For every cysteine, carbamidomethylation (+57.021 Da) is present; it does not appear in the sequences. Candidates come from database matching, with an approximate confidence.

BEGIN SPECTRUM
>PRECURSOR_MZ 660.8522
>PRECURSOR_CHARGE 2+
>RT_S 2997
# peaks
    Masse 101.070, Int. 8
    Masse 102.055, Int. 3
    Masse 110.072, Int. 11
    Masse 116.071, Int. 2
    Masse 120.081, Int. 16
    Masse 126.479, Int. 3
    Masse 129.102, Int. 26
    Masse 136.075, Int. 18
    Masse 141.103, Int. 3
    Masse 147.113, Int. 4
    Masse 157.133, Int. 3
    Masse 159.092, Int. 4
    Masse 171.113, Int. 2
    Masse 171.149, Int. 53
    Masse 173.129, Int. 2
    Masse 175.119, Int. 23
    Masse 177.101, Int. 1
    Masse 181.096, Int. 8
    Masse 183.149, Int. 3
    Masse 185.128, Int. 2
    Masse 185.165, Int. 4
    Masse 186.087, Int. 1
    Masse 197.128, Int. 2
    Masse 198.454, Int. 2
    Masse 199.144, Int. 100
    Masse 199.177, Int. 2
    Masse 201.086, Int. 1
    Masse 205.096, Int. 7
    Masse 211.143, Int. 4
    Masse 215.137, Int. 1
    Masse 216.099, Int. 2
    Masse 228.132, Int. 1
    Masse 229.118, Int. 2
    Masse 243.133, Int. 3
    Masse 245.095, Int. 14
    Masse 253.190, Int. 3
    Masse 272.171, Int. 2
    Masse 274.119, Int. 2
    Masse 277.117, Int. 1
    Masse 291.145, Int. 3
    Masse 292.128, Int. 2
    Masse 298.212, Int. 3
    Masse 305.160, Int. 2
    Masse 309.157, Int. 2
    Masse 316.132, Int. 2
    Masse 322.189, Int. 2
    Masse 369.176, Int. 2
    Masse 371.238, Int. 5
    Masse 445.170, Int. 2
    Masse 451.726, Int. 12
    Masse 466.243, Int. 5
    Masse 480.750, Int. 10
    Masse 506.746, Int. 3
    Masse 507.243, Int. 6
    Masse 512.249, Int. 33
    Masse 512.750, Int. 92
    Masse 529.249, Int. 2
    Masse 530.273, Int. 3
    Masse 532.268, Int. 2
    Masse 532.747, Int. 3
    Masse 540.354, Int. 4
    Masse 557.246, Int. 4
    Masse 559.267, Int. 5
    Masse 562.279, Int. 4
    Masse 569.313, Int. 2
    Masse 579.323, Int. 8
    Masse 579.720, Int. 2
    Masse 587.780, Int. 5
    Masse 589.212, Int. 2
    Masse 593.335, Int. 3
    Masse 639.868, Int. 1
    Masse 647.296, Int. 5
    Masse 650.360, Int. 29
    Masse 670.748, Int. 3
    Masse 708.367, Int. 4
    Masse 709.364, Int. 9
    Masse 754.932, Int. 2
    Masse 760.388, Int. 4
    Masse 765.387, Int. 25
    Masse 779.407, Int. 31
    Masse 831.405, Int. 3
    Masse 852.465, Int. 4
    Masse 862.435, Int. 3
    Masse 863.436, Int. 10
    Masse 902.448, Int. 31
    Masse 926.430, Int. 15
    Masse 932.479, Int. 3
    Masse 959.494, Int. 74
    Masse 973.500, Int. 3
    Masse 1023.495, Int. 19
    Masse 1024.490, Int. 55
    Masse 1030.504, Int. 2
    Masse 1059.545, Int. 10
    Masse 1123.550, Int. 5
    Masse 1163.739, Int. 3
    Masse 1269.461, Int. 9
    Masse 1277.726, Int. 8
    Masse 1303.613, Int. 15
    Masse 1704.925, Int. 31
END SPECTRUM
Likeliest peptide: VVVPM(ox)AELYQR
Confidence in the match: firm, 99%
Runners-up: -
Mods: oxidation on M5
Chemical formula: C59H97N15O17S
Calculated monoisotopic mass: 1319.6908 Da
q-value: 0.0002
From protein: Nudix hydrolase domain-containing protein (SMACR_08825, A0A8S8ZEF6)
Observed mass: 1319.690 Da
Order taken from the database: Y9-Q10
Annotation: 175.12 is y1 +R; 466.24 is y3 +YQ; 579.32 is y4 +L; 708.37 is y5 +E; 779.41 is y6 +A; 926.43 is y7 +M(ox); 1023.50 is y8 +P; 512.25 is y8++; 199.14 is b2 +VV; 298.21 is b3 +V; 959.49 is y8-CH4SO; 171.15 is a2; 316.13 is PM(ox)A internal; 101.07 is Imm-Q; 102.06 is Imm-E; 136.08 is Imm-Y

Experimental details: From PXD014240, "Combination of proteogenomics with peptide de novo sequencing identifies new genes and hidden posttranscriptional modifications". This one is from Sordaria macrospora. Sample conditions: strain: R19027 (wild type); genotype: wild type; genome: PRJNA391581; material: mycelium; time: 7 days; medium: BMM liquid medium; method: trypsin digestion, pH 8. Enzyme used for proteolysis: trypsin.